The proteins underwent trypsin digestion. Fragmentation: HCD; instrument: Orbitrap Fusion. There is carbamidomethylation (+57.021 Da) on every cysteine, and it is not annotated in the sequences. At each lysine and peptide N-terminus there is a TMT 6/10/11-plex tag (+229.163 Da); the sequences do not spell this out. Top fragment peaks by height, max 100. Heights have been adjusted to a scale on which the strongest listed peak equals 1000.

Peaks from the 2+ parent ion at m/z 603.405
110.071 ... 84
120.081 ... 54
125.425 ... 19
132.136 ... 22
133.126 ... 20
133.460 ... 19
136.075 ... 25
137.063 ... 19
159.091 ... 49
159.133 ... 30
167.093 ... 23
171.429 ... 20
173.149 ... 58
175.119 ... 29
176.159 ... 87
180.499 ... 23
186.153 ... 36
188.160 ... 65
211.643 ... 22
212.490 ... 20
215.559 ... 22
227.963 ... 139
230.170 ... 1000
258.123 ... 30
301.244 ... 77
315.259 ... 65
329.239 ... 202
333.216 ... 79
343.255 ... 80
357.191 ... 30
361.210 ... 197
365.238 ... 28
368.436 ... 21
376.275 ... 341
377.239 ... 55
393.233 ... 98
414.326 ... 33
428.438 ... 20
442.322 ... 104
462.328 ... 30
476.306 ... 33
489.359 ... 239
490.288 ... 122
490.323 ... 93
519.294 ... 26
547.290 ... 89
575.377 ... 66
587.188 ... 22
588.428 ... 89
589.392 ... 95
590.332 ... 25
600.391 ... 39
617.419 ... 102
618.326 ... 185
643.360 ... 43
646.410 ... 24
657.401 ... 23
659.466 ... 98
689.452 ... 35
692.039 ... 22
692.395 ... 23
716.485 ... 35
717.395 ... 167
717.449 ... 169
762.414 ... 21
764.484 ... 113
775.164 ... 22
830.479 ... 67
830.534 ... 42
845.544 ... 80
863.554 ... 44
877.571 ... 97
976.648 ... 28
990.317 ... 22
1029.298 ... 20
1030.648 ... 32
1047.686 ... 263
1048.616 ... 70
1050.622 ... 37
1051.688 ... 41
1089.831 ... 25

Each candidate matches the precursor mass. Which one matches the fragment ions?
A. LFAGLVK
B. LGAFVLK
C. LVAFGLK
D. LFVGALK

D.

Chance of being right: 90%
Fragment annotation: {"230.170": "cleaved tag", "376.275": "y1", "489.359": "y2", "717.449": "b5", "617.419": "y4", "589.392": "b3", "490.323": "b2", "343.255": "b1", "315.259": "a1", "120.081": "F immonium", "863.554": "y6", "830.534": "b6", "600.391": "y4-NH3", "689.452": "a5", "716.485": "y5", "462.328": "a2", "646.410": "b4"}